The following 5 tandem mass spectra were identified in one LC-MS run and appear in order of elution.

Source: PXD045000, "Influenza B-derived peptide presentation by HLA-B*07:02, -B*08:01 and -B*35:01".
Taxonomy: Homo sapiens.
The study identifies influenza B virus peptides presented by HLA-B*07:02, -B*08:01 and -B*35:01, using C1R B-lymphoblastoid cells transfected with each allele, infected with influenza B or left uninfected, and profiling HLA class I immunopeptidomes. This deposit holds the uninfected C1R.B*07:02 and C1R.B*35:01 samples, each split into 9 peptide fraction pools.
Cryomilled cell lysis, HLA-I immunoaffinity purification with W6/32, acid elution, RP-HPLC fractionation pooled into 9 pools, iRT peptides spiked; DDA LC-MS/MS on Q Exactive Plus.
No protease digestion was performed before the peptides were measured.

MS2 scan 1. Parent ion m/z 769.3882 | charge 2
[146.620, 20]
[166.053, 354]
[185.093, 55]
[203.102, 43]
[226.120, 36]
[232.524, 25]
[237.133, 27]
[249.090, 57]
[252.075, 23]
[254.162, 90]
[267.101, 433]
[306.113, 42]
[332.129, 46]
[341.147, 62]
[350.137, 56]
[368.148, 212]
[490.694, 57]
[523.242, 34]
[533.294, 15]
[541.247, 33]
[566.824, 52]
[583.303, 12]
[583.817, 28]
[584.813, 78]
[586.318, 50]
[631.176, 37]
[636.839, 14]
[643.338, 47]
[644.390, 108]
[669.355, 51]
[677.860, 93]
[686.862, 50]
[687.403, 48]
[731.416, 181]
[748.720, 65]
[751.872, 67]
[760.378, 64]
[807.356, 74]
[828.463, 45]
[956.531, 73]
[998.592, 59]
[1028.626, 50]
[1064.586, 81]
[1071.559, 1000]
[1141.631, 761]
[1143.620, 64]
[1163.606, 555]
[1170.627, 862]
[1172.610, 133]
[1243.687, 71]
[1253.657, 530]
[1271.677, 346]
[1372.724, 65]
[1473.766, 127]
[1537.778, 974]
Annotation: 166.053 -> y1, 267.101 -> y2, 368.148 -> y3, 807.356 -> y7, 254.162 -> b2, 644.390 -> b5, 731.416 -> b6, 956.531 -> b8, 1071.559 -> b9, 1170.627 -> b10, 1271.677 -> b11, 1372.724 -> b12, 686.862 -> b12^2, 203.102 -> y2-CH4SO, 249.090 -> y2-H2O, 350.137 -> y3-H2O, 237.133 -> b2-NH3, 1253.657 -> b11-H2O, 677.860 -> b12-H2O^2, 1243.687 -> a11, 760.378 -> p-H2O^2, 1537.778 -> p, 185.093 -> internal-SP, 226.120 -> internal-PQ, 341.147 -> internal-PQD
Call: RPKYVSPQDVTTM(ox), very strong
Intensity explained: 69% | Cleavages seen: 8 of 12

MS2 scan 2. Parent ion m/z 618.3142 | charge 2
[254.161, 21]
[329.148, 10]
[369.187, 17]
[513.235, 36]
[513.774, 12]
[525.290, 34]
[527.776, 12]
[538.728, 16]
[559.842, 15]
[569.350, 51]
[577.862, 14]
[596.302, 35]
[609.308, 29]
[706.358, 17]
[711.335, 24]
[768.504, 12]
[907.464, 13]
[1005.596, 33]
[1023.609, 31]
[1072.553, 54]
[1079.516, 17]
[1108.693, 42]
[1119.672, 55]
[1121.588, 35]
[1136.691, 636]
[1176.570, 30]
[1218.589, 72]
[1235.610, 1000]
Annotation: 329.148 -> y2, 513.235 -> y4, 711.335 -> y6, 1079.516 -> y9, 254.161 -> b2, 525.290 -> b4, 527.776 -> b9^2, 706.358 -> b6-NH3, 609.308 -> p-H2O^2, 1235.610 -> p
Call: RPRDPTPSFY, strong
Intensity explained: 51% | Cleavages seen: 6 of 9

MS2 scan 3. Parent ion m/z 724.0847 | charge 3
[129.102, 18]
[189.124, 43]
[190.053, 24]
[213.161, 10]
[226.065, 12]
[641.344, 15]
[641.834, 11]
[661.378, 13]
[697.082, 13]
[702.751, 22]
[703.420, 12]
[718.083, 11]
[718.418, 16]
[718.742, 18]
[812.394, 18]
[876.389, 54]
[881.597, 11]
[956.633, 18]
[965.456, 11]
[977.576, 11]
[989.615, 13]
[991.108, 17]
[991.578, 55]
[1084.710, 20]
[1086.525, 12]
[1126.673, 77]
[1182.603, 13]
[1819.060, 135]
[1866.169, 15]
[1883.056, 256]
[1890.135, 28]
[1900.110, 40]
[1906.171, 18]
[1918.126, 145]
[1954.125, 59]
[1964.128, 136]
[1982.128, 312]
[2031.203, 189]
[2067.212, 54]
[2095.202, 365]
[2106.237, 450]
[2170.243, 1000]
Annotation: 189.124 -> y2, 956.633 -> y9, 1084.710 -> y10, 1866.169 -> y17, 991.108 -> y18^2, 190.053 -> b1, 876.389 -> b7, 1086.525 -> b9, 1883.056 -> b16, 1982.128 -> b17, 2095.202 -> b18, 812.394 -> b7-CH4SO, 1819.060 -> b16-CH4SO, 1918.126 -> b17-CH4SO, 1964.128 -> b17-H2O, 2031.203 -> b18-CH4SO, 1954.125 -> a17, 2067.212 -> a18, 702.751 -> p-CH4SO^3, 718.083 -> p-H2O^3, 718.418 -> p-NH3^3, 2170.243 -> p
Call: (ac)-M(ox)DTSRVQPIKLARVTKVLG, strong
Intensity explained: 77% | Cleavages seen: 8 of 18

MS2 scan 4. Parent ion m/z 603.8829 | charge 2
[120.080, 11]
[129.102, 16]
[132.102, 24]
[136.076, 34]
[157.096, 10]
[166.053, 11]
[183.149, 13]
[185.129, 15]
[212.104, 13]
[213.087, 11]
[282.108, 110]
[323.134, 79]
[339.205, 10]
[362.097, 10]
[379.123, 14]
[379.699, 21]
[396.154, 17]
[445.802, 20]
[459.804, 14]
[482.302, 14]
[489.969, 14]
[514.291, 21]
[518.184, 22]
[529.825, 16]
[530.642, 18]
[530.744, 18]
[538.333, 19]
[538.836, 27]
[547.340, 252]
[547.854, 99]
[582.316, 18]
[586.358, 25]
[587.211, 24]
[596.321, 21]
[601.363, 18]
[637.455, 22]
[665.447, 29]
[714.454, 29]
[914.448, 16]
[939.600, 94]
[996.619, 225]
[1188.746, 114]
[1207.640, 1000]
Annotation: 132.102 -> y1, 601.363 -> y5, 714.454 -> y6, 939.600 -> y8, 996.619 -> y9, 547.340 -> y10^2, 538.333 -> b10^2, 529.825 -> b10-NH3^2, 183.149 -> a2
Call: LPGPKIARLEL, very strong
Intensity explained: 26% | Cleavages seen: 6 of 10

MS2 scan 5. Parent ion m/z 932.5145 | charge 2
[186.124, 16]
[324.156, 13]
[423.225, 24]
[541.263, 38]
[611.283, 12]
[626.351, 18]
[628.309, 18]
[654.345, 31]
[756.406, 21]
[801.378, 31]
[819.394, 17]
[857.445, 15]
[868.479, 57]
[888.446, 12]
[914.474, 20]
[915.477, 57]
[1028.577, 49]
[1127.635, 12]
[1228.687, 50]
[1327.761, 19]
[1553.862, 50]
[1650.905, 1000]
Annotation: 915.477 -> y8, 1028.577 -> y9, 1127.635 -> y10, 1228.687 -> y11, 1327.761 -> y12, 1553.862 -> y14, 1650.905 -> y15, 186.124 -> a2, 324.156 -> internal-PPE, 423.225 -> internal-VPPE
Call: NVPPEVTVLTNSPVELR, strong
Intensity explained: 82% | Cleavages seen: 7 of 16